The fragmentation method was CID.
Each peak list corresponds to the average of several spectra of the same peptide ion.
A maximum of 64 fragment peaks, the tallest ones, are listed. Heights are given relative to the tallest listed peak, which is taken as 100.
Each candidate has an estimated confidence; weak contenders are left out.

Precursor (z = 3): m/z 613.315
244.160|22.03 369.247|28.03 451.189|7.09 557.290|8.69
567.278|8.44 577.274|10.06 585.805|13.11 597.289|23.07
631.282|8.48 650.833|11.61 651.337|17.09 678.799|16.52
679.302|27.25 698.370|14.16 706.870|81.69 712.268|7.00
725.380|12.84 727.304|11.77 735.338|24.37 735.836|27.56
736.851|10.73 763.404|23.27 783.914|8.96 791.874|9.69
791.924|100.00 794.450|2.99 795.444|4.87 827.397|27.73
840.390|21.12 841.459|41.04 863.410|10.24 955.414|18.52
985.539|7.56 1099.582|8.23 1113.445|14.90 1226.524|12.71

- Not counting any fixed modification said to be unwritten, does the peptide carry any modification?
  Yes, it bears carbamidomethylation on C6 and carbamidomethylation on C11.

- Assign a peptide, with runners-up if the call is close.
  - LAAILC[Carbamidomethyl]IQDIC[Carbamidomethyl]HADPK, 0.99

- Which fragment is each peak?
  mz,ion
244.160,y2
369.247,b4
567.278,y5
678.799,y11²⁺
679.302,y11²⁺+i
727.304,y6
735.338,y12²⁺
735.836,y12²⁺+i
791.874,y13²⁺
827.397,y14²⁺
840.390,y7
955.414,y8